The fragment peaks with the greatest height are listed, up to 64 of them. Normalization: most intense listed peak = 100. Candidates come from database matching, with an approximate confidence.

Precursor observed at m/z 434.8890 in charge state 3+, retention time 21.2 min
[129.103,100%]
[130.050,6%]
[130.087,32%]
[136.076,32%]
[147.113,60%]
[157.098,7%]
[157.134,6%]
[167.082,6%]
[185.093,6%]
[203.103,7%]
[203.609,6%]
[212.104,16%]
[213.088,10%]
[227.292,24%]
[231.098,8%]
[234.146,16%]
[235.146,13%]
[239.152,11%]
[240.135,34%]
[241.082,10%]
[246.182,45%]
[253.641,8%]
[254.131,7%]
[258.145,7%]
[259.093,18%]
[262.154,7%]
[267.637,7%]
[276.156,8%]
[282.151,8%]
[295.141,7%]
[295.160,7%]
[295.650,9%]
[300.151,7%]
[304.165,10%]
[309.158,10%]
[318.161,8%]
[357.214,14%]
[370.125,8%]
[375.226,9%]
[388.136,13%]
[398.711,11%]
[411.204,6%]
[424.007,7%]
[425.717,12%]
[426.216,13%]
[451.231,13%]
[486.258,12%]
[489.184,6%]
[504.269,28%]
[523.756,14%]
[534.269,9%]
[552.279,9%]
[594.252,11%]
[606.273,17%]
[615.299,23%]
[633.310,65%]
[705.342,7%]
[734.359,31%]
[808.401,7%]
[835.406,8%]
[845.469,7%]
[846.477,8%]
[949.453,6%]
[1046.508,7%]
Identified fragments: 129.103 y1-H2O; 130.087 y1-NH3; 147.113 y1; 185.093 internal TT-H2O; 203.103 internal TT; 212.104 internal PN; 213.088 internal TE-H2O; 231.098 internal TE; 239.152 b2-H2O; 240.135 b2-NH3; 241.082 internal EE-H2O; 246.182 y2; 259.093 internal EE; 357.214 y3-H2O; 370.125 internal EEE-H2O; 375.226 y3; 388.136 internal EEE; 451.231 b4-NH3; 486.258 y4-H2O; 489.184 internal TEEE; 504.269 y4; 523.756 y9^2; 552.279 b5-NH3; 615.299 y5-H2O; 633.310 y5; 734.359 y6; 835.406 y7; 949.453 y8; 1046.508 y9
Suggested sequence: QKPNTTEEEVK
Estimated confidence: 99%
Molecular formula: C54H91N15O22
Matched intensity: 64%
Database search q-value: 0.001
Precursor neutral mass: 1301.645 Da
Order taken from the database: Q1-K2

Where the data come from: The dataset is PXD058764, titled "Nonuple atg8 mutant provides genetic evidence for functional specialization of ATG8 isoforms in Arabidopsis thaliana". The biological material was derived from Arabidopsis thaliana. The sample: strain: Col-0; material: seedlings, 7-day-old; extract: streptavidin pull-down of biotinylated proteins, on-bead trypsin digest. Protease for the digest: trypsin. Peptides were fragmented with HCD and the spectra were recorded on Orbitrap Exploris 480.